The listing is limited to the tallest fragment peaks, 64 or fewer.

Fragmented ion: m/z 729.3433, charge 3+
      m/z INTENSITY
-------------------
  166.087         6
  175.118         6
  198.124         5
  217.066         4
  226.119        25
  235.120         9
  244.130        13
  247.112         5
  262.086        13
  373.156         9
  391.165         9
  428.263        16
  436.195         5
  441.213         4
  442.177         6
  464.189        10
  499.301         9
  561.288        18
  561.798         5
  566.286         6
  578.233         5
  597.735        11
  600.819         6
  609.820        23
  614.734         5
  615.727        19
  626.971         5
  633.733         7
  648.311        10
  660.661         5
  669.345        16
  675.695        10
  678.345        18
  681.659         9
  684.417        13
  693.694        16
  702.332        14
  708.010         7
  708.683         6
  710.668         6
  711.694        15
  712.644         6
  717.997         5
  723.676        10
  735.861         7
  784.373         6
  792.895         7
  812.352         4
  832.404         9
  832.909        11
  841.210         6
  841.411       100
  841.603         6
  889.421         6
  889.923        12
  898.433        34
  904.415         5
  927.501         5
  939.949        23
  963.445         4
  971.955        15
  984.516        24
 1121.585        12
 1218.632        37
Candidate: GSVM[Oxidation]NPNDHPHGGGEGKAPVGR
Match probability: 99%
Other candidates: nothing close
Modified residues: oxidation on M4; Molecular formula: C89H140N32O31S; Monoisotopic mass: 2185.0083 Da; Matched intensity: 72%; Cleavages seen: 14 of 21; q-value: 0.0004; Source protein: Large ribosomal subunit protein uL2 (rplB, Q04MN3); Protein's organism: Streptococcus pneumoniae; Precursor neutral mass: 2185.008 Da; Order not fixed by the main ion series: G1-V3, G13-E15, G16-K17, P19-G21
Assignments: 175.118 -> y(1); 428.263 -> y(4); 499.301 -> y(5); 684.417 -> y(7); 927.501 -> y(10); 984.516 -> y(11); 1121.585 -> y(12); 561.288 -> y(12)²⁺; 1218.632 -> y(13); 609.820 -> y(13)²⁺; 678.345 -> y(14)²⁺; 735.861 -> y(15)²⁺; 792.895 -> y(16)²⁺; 841.411 -> y(17)²⁺; 898.433 -> y(18)²⁺; 971.955 -> y(19)²⁺; 244.130 -> b(3); 391.165 -> b(4); 600.819 -> y(13)-H2O²⁺; 669.345 -> y(14)-H2O²⁺; 784.373 -> y(16)-NH3²⁺; 832.404 -> y(17)-H2O²⁺; 832.909 -> y(17)-NH3²⁺; 889.421 -> y(18)-H2O²⁺; 889.923 -> y(18)-NH3²⁺; 939.949 -> y(19)-CH4SO²⁺; 963.445 -> y(19)-NH3²⁺; 226.119 -> b(3)-H2O; 373.156 -> b(4)-H2O; 441.213 -> b(5)-CH4SO; 708.010 -> parent-CH4SO³⁺; 723.676 -> parent-NH3³⁺; 235.120 -> internal-HP; 247.112 -> internal-VM[Oxidation]; 262.086 -> internal-M[Oxidation]N; 464.189 -> internal-PNDH

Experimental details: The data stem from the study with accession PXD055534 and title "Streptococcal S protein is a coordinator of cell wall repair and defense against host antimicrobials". organism=Streptococcus pneumoniae D39. Experimental condition: strain: D39; material: cell lysate; medium: C+Y medium; time: exponential phase (OD600 0.2); extract: GFP-Trap pull-down. Enzyme used for proteolysis: trypsin. Measured on Orbitrap Exploris 480.